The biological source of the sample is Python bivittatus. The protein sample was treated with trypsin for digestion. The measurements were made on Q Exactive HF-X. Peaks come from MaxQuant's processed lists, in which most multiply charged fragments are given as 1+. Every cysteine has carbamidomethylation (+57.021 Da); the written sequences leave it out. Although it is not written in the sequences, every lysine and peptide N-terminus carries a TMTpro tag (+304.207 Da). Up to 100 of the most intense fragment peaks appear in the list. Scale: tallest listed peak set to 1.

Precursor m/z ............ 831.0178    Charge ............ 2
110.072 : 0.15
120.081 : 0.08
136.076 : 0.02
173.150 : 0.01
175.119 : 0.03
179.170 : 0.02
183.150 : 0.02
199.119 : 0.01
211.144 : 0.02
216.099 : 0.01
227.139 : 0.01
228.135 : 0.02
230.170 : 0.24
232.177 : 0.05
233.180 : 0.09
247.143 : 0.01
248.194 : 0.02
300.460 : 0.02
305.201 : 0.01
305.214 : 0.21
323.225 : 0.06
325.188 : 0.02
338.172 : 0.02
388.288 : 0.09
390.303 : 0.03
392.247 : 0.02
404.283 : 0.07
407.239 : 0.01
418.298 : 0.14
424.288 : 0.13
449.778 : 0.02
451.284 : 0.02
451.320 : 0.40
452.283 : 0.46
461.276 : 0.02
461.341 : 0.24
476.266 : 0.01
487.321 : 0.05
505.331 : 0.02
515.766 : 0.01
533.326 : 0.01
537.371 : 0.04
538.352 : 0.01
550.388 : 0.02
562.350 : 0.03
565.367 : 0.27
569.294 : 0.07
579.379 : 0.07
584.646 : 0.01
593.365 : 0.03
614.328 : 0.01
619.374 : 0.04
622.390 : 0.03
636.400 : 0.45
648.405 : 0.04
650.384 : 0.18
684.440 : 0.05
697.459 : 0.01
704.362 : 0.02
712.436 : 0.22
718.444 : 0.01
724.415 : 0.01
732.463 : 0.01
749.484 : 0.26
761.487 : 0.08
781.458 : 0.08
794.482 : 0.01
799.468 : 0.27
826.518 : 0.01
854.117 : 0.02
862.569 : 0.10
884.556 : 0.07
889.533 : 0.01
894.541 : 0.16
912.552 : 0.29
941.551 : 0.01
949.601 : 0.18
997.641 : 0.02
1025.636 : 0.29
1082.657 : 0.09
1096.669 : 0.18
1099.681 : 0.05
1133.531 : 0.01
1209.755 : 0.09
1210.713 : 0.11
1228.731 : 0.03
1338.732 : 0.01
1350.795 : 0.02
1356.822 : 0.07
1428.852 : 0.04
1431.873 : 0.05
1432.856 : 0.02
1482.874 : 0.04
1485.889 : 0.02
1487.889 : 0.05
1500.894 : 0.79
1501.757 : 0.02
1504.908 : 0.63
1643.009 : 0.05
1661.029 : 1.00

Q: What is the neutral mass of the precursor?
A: Taking the proton mass 1.00728 off the m/z and then multiplying by 2 gives 1660.021 Da.

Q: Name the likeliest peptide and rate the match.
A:
1. FLFSLLGQK, probability 99%

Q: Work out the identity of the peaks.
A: 120.081 immonium F; 305.214 cleaved tag; 424.288 a1; 451.320 y1; 452.283 b1; 461.276 int LFSL; 537.371 a2; 562.350 y2-NH3; 565.367 b2; 579.379 y2; 619.374 y3-NH3; 636.400 y3; 684.440 a3; 712.436 b3; 732.463 y4-NH3; 749.484 y4; 781.458 b4-H2O; 799.468 b4; 862.569 y5; 884.556 a5; 894.541 b5-H2O; 912.552 b5; 949.601 y6; 997.641 a6; 1025.636 b6; 1082.657 b7; 1096.669 y7; 1209.755 y8; 1210.713 b8; 1661.029 precursor

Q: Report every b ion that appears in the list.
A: b1, b2, b3, b4, b5, b6, b7 and b8.

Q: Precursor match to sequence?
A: The calculated value is m/z 831.0177, and the resulting error is +0.1 ppm.

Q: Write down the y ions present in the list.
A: y1, y2, y3, y4, y5, y6, y7 and y8.